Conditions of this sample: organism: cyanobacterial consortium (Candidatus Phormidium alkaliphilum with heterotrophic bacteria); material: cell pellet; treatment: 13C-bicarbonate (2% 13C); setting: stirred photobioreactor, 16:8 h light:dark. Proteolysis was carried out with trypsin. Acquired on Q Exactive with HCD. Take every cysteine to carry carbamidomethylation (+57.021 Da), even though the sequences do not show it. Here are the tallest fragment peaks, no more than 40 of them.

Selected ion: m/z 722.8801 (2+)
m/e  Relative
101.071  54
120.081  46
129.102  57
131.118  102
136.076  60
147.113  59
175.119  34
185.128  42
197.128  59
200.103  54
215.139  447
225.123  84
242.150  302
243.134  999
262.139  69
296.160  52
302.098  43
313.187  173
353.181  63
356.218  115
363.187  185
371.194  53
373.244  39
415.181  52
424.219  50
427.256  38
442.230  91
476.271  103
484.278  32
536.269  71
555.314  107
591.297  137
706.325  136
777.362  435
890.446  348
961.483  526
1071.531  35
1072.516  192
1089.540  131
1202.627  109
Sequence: LEIQAIADDITDK - 0.99
Mods: none
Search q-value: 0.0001
Ions assigned: immonium Q = 101.071, y1-H2O = 129.102, y1 = 147.113, internal AI = 185.128, internal QA = 200.103, a2 = 215.139, b2-H2O = 225.123, internal IQ = 242.150, b2 = 243.134, y2 = 262.139, internal ADD = 302.098, internal IQA = 313.187, internal EIQ-H2O = 353.181, b3 = 356.218, y3 = 363.187, internal EIQ = 371.194, internal IADD = 415.181, internal EIQA = 442.230, y4 = 476.271, b4 = 484.278, y10-H2O^2 = 536.269, b5 = 555.314, y5 = 591.297, y6 = 706.325, y7 = 777.362, y8 = 890.446, y9 = 961.483, y10-H2O = 1071.531, y10-NH3 = 1072.516, y10 = 1089.540, y11 = 1202.627